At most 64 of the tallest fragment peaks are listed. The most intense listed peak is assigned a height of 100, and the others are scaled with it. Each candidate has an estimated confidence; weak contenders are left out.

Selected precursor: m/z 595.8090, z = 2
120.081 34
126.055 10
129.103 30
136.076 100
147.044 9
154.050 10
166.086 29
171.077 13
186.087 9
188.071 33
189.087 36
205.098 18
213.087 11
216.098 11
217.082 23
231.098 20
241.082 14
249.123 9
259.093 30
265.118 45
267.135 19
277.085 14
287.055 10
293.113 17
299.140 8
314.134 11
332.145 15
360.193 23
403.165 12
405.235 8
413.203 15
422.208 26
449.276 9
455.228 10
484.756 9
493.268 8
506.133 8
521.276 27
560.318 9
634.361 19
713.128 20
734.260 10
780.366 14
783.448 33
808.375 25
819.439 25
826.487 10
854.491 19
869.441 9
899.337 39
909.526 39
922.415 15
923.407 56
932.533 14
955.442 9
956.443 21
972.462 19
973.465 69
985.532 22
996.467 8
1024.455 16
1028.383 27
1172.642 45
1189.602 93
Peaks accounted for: 422.208 -> y3, 521.276 -> y4, 634.361 -> y5, 819.439 -> y7, 932.533 -> y8, 259.093 -> b2, 277.085 -> y2-NH3, 241.082 -> b2-H2O, 231.098 -> a2
Best hit: EEIGQLVKQM[Oxidation]
How sure: 90%
Close rivals: -
Modifications: oxidation on M10; Elemental formula: C50H87N13O18S; Mass error: +1.8 ppm; Explained intensity: 13%; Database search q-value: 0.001; Precursor neutral mass: 1189.603 Da

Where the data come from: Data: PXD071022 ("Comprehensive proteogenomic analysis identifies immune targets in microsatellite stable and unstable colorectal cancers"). The specimen is from Homo sapiens. Keep in mind that nobody digested this sample with a protease before measuring it. Data acquired on Orbitrap Ascend.